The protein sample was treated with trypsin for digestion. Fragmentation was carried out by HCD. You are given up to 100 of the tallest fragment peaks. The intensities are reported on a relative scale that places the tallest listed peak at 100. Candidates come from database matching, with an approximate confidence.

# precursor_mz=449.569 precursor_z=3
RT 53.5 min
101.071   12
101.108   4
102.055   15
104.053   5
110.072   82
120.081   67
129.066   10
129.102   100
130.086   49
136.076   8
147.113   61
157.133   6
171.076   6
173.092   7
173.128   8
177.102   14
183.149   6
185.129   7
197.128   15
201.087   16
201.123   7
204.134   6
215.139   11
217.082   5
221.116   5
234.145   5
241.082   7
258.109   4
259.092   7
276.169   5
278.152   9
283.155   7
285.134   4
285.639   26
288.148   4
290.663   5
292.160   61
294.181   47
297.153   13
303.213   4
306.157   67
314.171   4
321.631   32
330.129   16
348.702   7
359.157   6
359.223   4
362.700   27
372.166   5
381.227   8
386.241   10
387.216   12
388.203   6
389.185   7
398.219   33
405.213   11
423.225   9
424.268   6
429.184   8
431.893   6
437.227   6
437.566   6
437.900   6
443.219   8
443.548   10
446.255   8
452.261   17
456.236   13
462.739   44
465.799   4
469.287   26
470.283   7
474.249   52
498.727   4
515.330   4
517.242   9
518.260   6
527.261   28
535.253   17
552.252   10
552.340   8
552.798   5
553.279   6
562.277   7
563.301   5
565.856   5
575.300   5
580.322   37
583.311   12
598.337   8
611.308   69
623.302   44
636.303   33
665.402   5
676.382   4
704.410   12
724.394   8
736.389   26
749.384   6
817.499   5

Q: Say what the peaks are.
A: {"y1": 147.113, "y2": 294.181, "y3": 423.225, "y5": 623.302, "y6": 736.389, "y7(2+)": 437.227, "b2": 288.148, "b3": 387.216, "b4": 474.249, "b5": 611.308, "b5(2+)": 306.157, "b6": 724.394, "b6(2+)": 362.700, "b7(2+)": 398.219, "b8(2+)": 462.739, "b9(2+)": 527.261, "y1-H2O": 129.102, "y1-NH3": 130.086, "y2-H2O": 276.169, "y3-H2O": 405.213, "b4-H2O": 456.236, "b5-H2O(2+)": 297.153, "b9-H2O(2+)": 518.260, "a3": 359.223, "a4": 446.255, "a5": 583.311, "int LA-CO": 157.133, "int AE-CO": 173.092, "int LA": 185.129, "int AE": 201.087, "int EE-H2O": 241.082, "int EE": 259.092, "int LAE": 314.171, "int AEE": 330.129, "K immonium": 101.108, "E immonium": 102.055, "M immonium": 104.053, "H immonium": 110.072, "F immonium": 120.081}

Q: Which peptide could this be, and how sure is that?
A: RMVSHLAEEFK
Certainty: almost certain, 99%

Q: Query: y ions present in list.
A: y1, y2, y3, y5, y6 and y7.

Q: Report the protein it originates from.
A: Heat shock-related 70 kDa protein 2 (HSPA2, P54652), residues 239 to 249.

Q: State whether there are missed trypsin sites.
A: Count: 1. Location: after R1.